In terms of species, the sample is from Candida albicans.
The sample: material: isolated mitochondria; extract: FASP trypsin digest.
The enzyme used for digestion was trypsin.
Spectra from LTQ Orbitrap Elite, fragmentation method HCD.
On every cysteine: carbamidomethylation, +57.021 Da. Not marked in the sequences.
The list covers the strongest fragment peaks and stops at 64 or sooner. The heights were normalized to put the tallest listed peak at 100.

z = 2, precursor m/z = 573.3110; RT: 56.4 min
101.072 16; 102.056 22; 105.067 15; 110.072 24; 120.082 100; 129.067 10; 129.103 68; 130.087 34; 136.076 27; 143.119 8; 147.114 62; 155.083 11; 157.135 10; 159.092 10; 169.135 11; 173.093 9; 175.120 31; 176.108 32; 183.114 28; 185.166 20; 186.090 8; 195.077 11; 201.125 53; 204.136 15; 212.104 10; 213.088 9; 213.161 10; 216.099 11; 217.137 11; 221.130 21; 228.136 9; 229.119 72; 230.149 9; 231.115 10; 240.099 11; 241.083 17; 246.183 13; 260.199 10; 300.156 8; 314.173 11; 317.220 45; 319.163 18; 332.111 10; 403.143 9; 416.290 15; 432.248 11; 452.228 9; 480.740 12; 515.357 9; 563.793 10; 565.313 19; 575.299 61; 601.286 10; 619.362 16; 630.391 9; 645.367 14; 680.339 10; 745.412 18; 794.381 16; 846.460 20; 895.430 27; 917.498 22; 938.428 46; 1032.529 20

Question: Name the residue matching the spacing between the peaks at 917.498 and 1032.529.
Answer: Between the peaks lies a gap of 115.031, matching aspartate (D), for which the residue mass is 115.027.

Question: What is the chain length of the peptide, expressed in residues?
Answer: It contains 11 residues.

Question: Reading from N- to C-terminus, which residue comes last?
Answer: Lysine, i.e. K.

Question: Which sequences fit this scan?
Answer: LDATDDVVAVK
P(correct): 0.99

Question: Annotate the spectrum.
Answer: y1-H2O at 129.103, y1-NH3 at 130.087, y1 at 147.114, a2 at 201.125, b2 at 229.119, y2 at 246.183, b3 at 300.156, int(DVV) at 314.173, y3 at 317.220, int(TDD) at 332.111, y4 at 416.290, y5 at 515.357, y6 at 630.391, y7 at 745.412, y8 at 846.460, y9 at 917.498, y10 at 1032.529

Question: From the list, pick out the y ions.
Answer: y1, y2, y3, y4, y5, y6, y7, y8, y9 and y10.

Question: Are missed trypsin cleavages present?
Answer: There are none.